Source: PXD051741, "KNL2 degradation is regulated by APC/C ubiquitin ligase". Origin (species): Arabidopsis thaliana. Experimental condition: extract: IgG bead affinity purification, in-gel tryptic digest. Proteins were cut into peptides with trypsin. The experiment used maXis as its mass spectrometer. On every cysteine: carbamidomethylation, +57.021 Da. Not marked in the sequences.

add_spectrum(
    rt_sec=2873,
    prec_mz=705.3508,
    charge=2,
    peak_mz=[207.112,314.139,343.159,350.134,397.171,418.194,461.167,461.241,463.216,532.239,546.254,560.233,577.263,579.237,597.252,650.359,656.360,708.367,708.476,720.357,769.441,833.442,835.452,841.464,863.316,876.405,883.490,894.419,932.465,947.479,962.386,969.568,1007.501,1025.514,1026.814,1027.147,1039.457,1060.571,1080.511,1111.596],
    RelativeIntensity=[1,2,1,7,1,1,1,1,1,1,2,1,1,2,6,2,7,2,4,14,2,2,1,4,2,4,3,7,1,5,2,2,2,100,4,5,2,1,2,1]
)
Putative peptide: SFDINLPSEM[Oxidation]IK - probable, 90%
Mods: oxidation on M10
Elemental formula: C62H100N14O21S
Theoretical neutral mass: 1408.6908 Da
Precursor error: -2.7 ppm
Intensity explained: 22%
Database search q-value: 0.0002
Neutral mass: 1408.687 Da
Order not fixed by the main ion series: S1-D3, P7-K12
Interpreted peaks:
a2	207.112
b3	350.134
b4	463.216
b5-17	560.233
b5	577.263
y6-64	656.360
y6	720.357
y7-64	769.441
y7	833.442
y8-64	883.490
y8	947.479
y9	1060.571
y10-64	1111.596